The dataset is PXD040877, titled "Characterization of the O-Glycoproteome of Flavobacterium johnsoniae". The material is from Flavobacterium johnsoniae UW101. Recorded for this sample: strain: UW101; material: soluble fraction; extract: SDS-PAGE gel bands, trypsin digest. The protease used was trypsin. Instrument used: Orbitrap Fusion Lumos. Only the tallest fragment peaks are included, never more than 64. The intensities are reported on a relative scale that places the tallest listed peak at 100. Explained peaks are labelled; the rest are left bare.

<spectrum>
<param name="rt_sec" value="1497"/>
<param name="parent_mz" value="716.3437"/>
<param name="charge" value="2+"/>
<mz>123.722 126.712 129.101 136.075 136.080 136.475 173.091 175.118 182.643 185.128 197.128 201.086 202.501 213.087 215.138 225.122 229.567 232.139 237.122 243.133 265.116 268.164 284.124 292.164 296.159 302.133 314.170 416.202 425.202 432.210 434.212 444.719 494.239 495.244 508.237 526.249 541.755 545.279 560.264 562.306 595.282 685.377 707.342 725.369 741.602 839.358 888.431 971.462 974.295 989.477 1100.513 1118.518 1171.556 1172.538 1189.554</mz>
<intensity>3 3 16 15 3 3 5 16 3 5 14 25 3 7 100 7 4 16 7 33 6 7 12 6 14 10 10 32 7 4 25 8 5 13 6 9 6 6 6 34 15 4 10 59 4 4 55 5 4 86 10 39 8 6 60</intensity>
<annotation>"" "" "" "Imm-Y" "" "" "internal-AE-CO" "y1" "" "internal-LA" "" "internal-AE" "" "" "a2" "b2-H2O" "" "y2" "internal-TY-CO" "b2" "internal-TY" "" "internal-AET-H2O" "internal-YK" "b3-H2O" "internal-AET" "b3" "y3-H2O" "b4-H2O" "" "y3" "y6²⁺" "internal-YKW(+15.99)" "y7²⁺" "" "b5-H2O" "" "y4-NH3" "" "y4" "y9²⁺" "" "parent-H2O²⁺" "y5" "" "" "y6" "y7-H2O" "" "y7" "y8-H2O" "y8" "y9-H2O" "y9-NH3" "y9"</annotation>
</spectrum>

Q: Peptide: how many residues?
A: It has 11 residues.

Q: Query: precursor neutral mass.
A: Result 1430.673 Da; calc: (m/z − 1.00728) × 2.

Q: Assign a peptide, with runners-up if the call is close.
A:
1. ELAETYYKW(+15.99)GR | high

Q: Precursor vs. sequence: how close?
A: Calculated m/z 716.3488 implies an error of -7.1 ppm.

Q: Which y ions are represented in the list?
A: y1, y2, y3, y4, y5, y6, y7, y8 and y9.

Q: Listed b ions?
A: b2 and b3.